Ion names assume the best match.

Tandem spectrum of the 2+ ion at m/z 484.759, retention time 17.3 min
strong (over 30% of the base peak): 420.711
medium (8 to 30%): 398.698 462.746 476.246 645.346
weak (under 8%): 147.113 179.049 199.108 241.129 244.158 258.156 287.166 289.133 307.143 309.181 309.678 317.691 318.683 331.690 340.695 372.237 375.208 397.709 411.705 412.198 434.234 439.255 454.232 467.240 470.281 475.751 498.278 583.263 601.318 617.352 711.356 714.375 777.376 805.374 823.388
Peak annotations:
- 147.113: y1 +K
- 307.143: y2 +C[Carbamidomethyl]
- 711.356: y5 +RTF
- 434.234: y6^2+ +R
- 258.156: b2 +TR
- 331.690: b5^2+ +RTF
- 411.705: b6^2+ +C[Carbamidomethyl]
- 289.133: y2-H2O
- 241.129: b2-NH3
- 498.278: b4-NH3
- 645.346: b5-NH3
- 805.374: b6-NH3
- 475.751: precursor-H2O^2+
- 476.246: precursor-NH3^2+
Best match: TRRTFC[Carbamidomethyl]K
P(correct): 95%
Modified residues: carbamidomethylation on C6
Formula: C40H69N15O11S
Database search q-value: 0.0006
Stretches of unproven order: R3-F5

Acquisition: The sample analysed here came from Equus caballus. Cleavage enzyme: trypsin. Fragmentation by HCD.